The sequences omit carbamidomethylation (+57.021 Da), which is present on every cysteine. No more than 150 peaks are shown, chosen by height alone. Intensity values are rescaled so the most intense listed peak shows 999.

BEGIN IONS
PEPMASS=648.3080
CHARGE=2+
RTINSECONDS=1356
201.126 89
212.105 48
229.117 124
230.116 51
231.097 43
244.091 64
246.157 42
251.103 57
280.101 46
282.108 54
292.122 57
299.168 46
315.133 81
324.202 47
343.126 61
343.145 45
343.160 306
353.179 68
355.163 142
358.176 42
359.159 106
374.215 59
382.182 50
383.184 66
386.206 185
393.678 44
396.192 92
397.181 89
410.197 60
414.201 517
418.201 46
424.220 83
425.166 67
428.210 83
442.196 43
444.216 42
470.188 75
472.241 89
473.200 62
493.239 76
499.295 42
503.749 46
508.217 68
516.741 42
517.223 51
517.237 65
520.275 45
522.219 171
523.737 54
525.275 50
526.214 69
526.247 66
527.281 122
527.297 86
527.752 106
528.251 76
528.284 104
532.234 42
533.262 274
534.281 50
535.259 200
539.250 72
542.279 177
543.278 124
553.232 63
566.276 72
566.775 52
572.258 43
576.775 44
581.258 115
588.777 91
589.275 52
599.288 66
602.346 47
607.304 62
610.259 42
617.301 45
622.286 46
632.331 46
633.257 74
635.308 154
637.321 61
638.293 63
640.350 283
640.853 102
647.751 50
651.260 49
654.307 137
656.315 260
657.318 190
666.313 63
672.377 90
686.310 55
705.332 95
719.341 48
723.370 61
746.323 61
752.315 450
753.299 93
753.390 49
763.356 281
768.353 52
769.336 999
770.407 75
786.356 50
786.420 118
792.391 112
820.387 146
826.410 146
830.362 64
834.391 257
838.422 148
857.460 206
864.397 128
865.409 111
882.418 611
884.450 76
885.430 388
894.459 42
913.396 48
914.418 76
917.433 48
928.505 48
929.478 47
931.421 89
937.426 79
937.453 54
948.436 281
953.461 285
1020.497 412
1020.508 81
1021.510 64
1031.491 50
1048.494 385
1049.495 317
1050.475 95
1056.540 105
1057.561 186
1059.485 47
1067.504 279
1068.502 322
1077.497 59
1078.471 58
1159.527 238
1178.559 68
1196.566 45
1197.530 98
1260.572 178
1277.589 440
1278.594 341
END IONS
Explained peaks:
201.126 → a2
229.117 → b2
230.116 → y2-H2O
231.097 → y2-NH3
299.168 → internal-NAL
343.160 → b3
386.206 → a4
396.192 → b4-H2O
414.201 → b4
472.241 → internal-LDKD
522.219 → internal-DKDY
526.214 → y4
527.281 → b5
588.777 → b10++
589.275 → b10++ iso1
654.307 → y5
752.315 → y6-NH3
753.390 → b7-NH3
769.336 → y6
770.407 → b7
864.397 → y7-H2O
882.418 → y7
885.430 → b8
953.461 → y8
1020.497 → a9
1048.494 → b9
1049.495 → b9 iso1
1050.475 → y9-NH3
1067.504 → y9
1068.502 → y9 iso1
1159.527 → b10-NH3
Candidate peptides:
1) VENALDKDYQT (0.99)
Matched intensity: 40%; Cleavages seen: 9 of 10; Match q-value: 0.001; Precursor neutral mass: 1294.601 Da; Stretches of unproven order: V1-E2

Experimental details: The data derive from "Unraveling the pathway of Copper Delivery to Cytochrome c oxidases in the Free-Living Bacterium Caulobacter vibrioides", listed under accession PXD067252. This sample is of Caulobacter vibrioides NA1000 origin. Sample conditions: strain: NA1000; material: whole cells. Protease: trypsin. Instrument of acquisition: timsTOF Pro.